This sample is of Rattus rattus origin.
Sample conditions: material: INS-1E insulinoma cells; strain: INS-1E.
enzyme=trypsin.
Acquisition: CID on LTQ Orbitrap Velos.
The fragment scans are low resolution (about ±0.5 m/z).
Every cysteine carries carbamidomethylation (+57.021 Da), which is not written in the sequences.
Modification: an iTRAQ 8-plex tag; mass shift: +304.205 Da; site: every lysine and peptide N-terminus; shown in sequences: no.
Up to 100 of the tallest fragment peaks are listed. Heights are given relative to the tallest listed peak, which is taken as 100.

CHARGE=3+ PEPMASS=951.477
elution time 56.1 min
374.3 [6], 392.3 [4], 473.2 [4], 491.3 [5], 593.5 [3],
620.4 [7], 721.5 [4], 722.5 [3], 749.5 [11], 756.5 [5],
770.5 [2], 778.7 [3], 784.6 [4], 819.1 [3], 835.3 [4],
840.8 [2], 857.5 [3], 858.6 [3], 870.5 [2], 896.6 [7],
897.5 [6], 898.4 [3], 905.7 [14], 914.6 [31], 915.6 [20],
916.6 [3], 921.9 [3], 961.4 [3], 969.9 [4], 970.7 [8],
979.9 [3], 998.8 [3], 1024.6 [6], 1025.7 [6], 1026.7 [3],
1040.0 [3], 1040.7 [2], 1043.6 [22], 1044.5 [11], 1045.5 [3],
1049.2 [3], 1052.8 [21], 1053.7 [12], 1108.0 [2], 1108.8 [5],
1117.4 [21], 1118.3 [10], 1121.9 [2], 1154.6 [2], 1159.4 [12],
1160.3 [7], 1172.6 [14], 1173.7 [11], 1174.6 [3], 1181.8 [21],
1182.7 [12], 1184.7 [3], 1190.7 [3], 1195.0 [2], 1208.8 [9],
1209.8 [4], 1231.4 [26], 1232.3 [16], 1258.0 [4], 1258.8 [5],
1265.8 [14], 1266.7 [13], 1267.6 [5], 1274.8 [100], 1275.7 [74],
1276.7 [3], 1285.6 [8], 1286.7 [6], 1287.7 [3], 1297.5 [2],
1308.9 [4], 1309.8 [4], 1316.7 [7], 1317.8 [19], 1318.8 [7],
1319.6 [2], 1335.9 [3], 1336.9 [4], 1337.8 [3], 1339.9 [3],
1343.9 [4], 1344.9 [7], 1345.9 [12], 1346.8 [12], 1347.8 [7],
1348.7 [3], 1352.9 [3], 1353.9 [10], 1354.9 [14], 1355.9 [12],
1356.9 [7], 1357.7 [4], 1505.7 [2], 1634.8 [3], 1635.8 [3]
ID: SVEEFQCLNRIEEGTYGVVYR (0.99)
Monoisotopic mass: 2851.4117 Da
Share of listed intensity explained: 36%
Cleavages seen: 16 of 20
Observed mass: 2851.409 Da
Order taken from the database: F5-Q6, L8-R10, V19-Y20
Identified fragments: 593.5 -> y5; 756.5 -> y6; 857.5 -> y7; 914.6 -> y8; 1043.6 -> y9; 1172.6 -> y10; 1285.6 -> y11; 1052.8 -> y17^2; 1117.4 -> y18^2; 1181.8 -> y19^2; 1231.4 -> y20^2; 392.3 -> b1; 491.3 -> b2; 620.4 -> b3; 749.5 -> b4; 1024.6 -> b6; 1184.7 -> b7; 784.6 -> b10^2; 905.7 -> b12^2; 998.8 -> b14^2; 1049.2 -> b15^2; 1159.4 -> b17^2; 1208.8 -> b18^2; 1339.9 -> b20^2; 915.6 -> y8 iso1; 1044.5 -> y9 iso1; 1173.7 -> y10 iso1; 1286.7 -> y11 iso1